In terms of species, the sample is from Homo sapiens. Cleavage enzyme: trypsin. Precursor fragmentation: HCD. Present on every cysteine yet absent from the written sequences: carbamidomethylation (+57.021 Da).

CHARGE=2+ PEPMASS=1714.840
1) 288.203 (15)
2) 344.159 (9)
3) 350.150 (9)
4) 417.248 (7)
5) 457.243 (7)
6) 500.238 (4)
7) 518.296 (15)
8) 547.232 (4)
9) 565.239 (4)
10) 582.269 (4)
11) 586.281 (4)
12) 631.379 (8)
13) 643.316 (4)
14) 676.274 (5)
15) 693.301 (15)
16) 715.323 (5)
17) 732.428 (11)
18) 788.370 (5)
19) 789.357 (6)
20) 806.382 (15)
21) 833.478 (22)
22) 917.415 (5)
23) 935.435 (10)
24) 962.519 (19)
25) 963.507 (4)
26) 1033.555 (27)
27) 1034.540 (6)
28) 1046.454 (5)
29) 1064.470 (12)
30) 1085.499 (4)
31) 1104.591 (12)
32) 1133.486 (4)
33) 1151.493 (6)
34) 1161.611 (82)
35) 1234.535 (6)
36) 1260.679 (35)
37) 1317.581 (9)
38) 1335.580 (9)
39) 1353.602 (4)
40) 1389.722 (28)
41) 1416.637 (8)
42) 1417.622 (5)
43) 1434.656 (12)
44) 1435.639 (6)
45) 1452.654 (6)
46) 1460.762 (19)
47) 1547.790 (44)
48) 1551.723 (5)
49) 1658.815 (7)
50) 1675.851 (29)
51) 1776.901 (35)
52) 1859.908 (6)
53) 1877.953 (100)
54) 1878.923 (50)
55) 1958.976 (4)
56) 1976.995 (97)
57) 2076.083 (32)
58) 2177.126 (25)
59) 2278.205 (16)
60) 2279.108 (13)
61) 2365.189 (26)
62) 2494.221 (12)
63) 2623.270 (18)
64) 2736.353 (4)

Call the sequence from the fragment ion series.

The precursor sits at m/z 1714.840 with charge 2+, so the neutral mass is 3427.665 Da.

y ladder from the C-terminus, baseline water + proton = 19.018:
y2 288.203: +269.185 = a gap that could be L/I + R
y3 417.248: +129.045 = E
y4 518.296: +101.048 = T
y5 631.379: +113.083 = L/I
y6 732.428: +101.049 = T
y7 833.478: +101.050 = T
y8 962.519: +129.041 = E
y9 1033.555: +71.036 = A
y10 1104.591: +71.036 = A
y11 1161.611: +57.020 = G
y12 1260.679: +99.068 = V
y13 1389.722: +129.043 = E
y14 1460.762: +71.040 = A
y15 1547.790: +87.028 = S
y16 1675.851: +128.061 = Q
y17 1776.901: +101.050 = T
y18 1877.953: +101.052 = T
y20 2076.083: +198.130 = maybe V + V
y21 2177.126: +101.043 = T
y23 2365.189: +188.063 = a gap that could be G + M, or S + T
y24 2494.221: +129.032 = E
y25 2623.270: +129.049 = E
y26 2736.353: +113.083 = L/I
From: last y ion; to: whole peptide (MH+); difference: 692.32 = a gap (residues unknown)

Series: b; read from: N-terminus; start: a proton (1.007):
b2 350.150: +349.143 = a gap that could be W + Y
b4 565.239: +215.089 = a gap that could be N + T, or Q + S
b5 693.301: +128.062 = Q
b6 806.382: +113.081 = L/I
b7 935.435: +129.053 = E
b8 1064.470: +129.035 = E
b9 1151.493: +87.023 = S
b11 1353.602: +202.109 = maybe T + T
b12 1452.654: +99.052 = V
b13 1551.723: +99.069 = V

Joining the ladders at b 1151.493 and y 2177.126: 101.06 = T

These singly charged ions give only part of the sequence: [gap 349.143][gap 215.089]QLEESTTVVTTQSAEVGAAETTLTE[gap 269.185]. L is written for L/I.

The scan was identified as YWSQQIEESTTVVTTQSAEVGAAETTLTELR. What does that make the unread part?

The gap of 349.143 is YW, calculated 349.143.
The gap of 215.089 is SQ, calculated 215.091.
The gap of 269.185 is LR, calculated 269.185.
Its calculated mass is 3427.663 Da, and the precursor gives 3427.665.

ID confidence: 0.99
Matched peaks:
  288.203 y2
  417.248 y3
  518.296 y4
  631.379 y5
  732.428 y6
  833.478 y7
  962.519 y8
  1033.555 y9
  1104.591 y10
  1161.611 y11
  1260.679 y12
  1389.722 y13
  1460.762 y14
  1547.790 y15
  1675.851 y16
  1776.901 y17
  1877.953 y18
  1976.995 y19
  2076.083 y20
  2177.126 y21
  2278.205 y22
  2365.189 y23
  2494.221 y24
  2623.270 y25
  2736.353 y26
  350.150 b2
  565.239 b4
  693.301 b5
  806.382 b6
  935.435 b7
  1064.470 b8
  1151.493 b9
  1353.602 b11
  1452.654 b12
  1551.723 b13
  1658.815 y16-NH3
  1859.908 y18-H2O
  1958.976 y19-H2O
  547.232 b4-H2O
  676.274 b5-NH3
  788.370 b6-H2O
  789.357 b6-NH3
  917.415 b7-H2O
  1046.454 b8-H2O
  1133.486 b9-H2O
  1234.535 b10-H2O
  1335.580 b11-H2O
  1434.656 b12-H2O
  1435.639 b12-NH3
  344.159 internal SQQ
  457.243 internal SQQI
  500.238 internal QIEE